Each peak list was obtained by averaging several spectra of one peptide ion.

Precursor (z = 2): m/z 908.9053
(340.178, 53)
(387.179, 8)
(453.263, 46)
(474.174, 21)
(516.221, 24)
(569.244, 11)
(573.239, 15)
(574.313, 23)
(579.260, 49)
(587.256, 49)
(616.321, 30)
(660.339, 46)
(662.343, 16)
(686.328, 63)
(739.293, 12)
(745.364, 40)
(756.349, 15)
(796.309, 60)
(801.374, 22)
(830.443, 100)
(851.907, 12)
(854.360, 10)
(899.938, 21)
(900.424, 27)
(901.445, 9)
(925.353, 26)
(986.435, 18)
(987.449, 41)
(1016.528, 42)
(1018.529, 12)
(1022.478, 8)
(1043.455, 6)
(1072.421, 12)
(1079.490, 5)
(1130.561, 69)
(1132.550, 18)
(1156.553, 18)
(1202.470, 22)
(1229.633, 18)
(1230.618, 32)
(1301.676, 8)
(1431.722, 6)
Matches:
* PIEIYEFEGC[Carbamidomethyl]PFC[Carbamidomethyl]R - almost certain
Modified residues: carbamidomethylation on C10 and carbamidomethylation on C13; Elemental formula: C82H117N19O24S2; Calculated monoisotopic mass: 1815.7960 Da; Share of listed intensity explained: 29%; Order not fixed by the main ion series: P1-E3, P11-R14
Matched peaks:
579.260 y4
739.293 y5
796.309 y6
925.353 y7
1072.421 y8
340.178 b3
453.263 b4
616.321 b5
745.364 b6

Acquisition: The analysed material came from Zea mays. The data were collected using CID fragmentation.